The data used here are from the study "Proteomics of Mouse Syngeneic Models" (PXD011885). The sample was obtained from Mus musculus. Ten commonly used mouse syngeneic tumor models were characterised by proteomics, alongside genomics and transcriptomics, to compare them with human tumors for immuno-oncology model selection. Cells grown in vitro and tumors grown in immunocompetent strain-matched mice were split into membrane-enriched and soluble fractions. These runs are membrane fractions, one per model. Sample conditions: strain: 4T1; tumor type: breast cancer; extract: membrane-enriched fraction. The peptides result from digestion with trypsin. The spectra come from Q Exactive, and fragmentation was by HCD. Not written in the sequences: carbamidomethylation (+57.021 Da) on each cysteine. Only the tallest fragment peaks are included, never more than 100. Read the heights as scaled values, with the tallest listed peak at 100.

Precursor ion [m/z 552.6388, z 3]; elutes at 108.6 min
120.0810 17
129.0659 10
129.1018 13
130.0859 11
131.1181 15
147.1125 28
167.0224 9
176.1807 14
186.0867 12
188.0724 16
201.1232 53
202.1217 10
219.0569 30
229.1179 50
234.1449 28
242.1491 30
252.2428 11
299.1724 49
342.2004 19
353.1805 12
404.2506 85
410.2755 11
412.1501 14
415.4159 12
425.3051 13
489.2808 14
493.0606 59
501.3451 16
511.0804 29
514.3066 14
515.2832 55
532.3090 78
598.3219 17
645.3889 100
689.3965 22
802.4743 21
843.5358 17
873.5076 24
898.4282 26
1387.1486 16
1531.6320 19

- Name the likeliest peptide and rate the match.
  LDLQQGQDLLQGLSK (confidence 0.99)

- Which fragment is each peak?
  y1 (147.1125) | y2 (234.1449) | y4 (404.2506) | y5 (532.3090) | y6 (645.3889) | y8 (873.5076) | b2 (229.1179) | b3 (342.2004) | b5 (598.3219) | b8 (898.4282) | y1-H2O (129.1018) | y1-NH3 (130.0859) | y5-NH3 (515.2832) | a2 (201.1232) | int(LQ) (242.1491)
Likely interfering peptide: NALCAPEVISLINSR, charge 3, m/z 552.96; its peaks: b2 (186.0867) | b3 (299.1724) | y4 (489.2808) | y6 (689.3965) | y7 (802.4743)